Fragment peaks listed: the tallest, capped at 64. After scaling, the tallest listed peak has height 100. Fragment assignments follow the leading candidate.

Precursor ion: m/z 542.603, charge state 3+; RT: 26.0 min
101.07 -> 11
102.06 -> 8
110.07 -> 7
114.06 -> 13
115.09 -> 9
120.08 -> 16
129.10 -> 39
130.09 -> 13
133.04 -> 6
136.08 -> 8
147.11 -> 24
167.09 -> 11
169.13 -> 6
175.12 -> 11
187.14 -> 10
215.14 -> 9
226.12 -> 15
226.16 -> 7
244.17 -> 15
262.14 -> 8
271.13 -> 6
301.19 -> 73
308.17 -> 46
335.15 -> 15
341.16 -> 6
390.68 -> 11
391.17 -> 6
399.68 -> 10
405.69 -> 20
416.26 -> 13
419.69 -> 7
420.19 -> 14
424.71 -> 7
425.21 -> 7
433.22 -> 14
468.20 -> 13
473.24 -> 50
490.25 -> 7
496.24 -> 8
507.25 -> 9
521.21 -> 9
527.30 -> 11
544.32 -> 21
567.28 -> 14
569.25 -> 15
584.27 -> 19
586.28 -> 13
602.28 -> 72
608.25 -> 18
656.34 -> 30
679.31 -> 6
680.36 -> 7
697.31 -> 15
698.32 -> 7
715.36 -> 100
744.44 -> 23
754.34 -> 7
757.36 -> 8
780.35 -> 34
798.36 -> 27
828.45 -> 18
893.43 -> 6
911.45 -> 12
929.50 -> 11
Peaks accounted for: [(101.07, "immonium Q"), (102.06, "immonium E"), (110.07, "immonium H"), (129.10, "y_1-H2O"), (130.09, "y_1-NH3"), (133.04, "immonium C(cam)"), (147.11, "y_1"), (187.14, "internal TL-CO"), (215.14, "internal TL"), (226.16, "y_2-H2O"), (244.17, "y_2"), (301.19, "y_3"), (308.17, "b_2"), (390.68, "b_6-H2O++"), (399.68, "b_6++"), (468.20, "b_3"), (473.24, "y_5"), (569.25, "b_4"), (584.27, "y_6-H2O"), (602.28, "y_6"), (697.31, "b_5"), (715.36, "y_7"), (780.35, "b_6-H2O"), (798.36, "b_6"), (828.45, "y_8"), (893.43, "b_7-H2O"), (911.45, "b_7"), (929.50, "y_9")]
Peptide: [+57.0215]-IHC[+57.0215]TQTLLEGDGPK
Estimated probability: 50%
Also possible: IH[+57.0215]C[+57.0215]TQTLLEGDGPK (confidence 25%)

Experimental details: Sample: Homo sapiens. Experimental condition: material: brain tumor tissue; clinical group: meningioma. Digestion protease: trypsin. Instrument: Q Exactive; fragmentation: HCD.